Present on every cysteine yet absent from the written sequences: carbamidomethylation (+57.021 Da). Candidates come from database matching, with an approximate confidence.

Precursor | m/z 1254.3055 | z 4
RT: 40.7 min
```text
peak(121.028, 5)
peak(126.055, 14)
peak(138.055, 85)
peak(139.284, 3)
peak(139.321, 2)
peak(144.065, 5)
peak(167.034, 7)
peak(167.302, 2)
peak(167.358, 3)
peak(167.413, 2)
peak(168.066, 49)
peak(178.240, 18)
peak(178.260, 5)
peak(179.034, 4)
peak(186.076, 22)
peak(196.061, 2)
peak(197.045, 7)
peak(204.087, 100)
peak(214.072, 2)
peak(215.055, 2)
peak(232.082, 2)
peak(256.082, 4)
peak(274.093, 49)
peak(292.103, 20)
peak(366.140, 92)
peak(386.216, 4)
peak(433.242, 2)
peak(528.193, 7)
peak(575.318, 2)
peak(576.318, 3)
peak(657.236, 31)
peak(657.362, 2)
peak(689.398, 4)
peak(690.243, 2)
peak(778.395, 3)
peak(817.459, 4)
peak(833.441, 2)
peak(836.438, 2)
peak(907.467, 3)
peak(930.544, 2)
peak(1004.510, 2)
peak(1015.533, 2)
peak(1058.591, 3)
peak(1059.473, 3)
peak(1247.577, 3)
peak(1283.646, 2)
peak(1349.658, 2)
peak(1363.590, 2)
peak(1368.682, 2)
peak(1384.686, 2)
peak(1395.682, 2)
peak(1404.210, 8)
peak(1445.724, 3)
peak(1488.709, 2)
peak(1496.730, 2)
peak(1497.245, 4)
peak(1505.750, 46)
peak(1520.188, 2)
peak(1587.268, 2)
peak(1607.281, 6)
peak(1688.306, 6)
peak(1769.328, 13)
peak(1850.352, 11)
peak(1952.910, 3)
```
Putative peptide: LEPVHLQLQCMSQEQLAQVAAN[Glycan:HexNAc4Hex5NeuAc2]ATK as its M+2 isotope
Confidence in the match: 90%
Mods: an N-glycan of composition HexNAc4Hex5NeuAc2 on N22
Molecular formula: C203H335N41O100S2
Share of listed intensity explained: 81%
Bonds covered: 8 of 24
Matched peaks:
ox HexNAc fragment	138.06
ox HexNAc fragment	144.07
ox HexNAc-2H2O	168.07
ox HexNAc-H2O	186.08
ox HexNAc	204.09
ox NeuAc-H2O	274.09
ox NeuAc	292.10
ox HexHexNAc	366.14
y4	433.24
ox Hex2HexNAc	528.19
y6	575.32
b5	576.32
ox HexHexNAcNeuAc	657.24
y7-NH3	657.36
b6	689.40
b7	817.46
b8	930.54
b9	1058.59
b11	1349.66
Y0++	1404.21
Y1++	1505.75
Y2++	1607.28
Y3++	1688.31
Y4++	1769.33
Y5++	1850.35

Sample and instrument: This one is from Homo sapiens. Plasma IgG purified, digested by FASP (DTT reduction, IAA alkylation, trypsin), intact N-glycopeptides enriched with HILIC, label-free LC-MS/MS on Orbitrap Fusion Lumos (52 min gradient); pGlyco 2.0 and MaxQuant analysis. The proteins had been digested by trypsin. Instrument: Orbitrap Fusion Lumos, HCD.